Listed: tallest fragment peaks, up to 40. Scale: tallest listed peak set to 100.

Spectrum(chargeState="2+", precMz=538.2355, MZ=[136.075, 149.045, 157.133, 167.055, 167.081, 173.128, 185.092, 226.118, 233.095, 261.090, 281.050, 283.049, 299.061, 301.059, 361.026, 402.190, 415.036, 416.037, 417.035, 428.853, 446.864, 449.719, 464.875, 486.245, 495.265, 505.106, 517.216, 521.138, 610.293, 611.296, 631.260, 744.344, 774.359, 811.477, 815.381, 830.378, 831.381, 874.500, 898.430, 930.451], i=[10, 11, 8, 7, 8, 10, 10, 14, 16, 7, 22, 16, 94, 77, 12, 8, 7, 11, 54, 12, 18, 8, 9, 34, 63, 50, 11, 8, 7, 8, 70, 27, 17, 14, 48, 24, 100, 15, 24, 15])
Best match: EMAINDC(+57.02)SK(+8.01)
ID confidence: 99%
Mods: carbamidomethylation on C7 and a heavy SILAC label on K9
Calculated mass: 1074.4565 Da
Error: -0.1 ppm
Backbone bonds with an ion: 5 of 8
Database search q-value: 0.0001
Measured neutral mass: 1074.456 Da
Peak annotations:
mz,ion
402.190,y3 +C(+57.02)SK(+8.01)
517.216,y4 +D
631.260,y5 +N
744.344,y6 +I
815.381,y7 +A
261.090,b2 +EM
233.095,a2

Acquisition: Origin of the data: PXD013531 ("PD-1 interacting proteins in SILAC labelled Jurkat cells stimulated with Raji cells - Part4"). Source species: Homo sapiens. The study identifies proteins that interact with PD-1 in Jurkat T cells expressing Twin-Strep-tagged PD-1 after contact with SILAC heavy-labelled Raji B cells, expressing or lacking PD-L1, that present the superantigen SEE. Cells were analysed before stimulation and after 2 min of stimulation, in three independent replicates. Recorded for this sample: strain: Jurkat T cells with heavy-labelled Raji B cells; material: PD-1-OST affinity-purified complexes from cell lysate; extract: Strep-Tactin affinity purification. Peptides were generated by digestion with trypsin. Measurements were performed with Orbitrap Fusion Lumos as the instrument. Charge deconvolution was applied to those fragments whose charge was readable.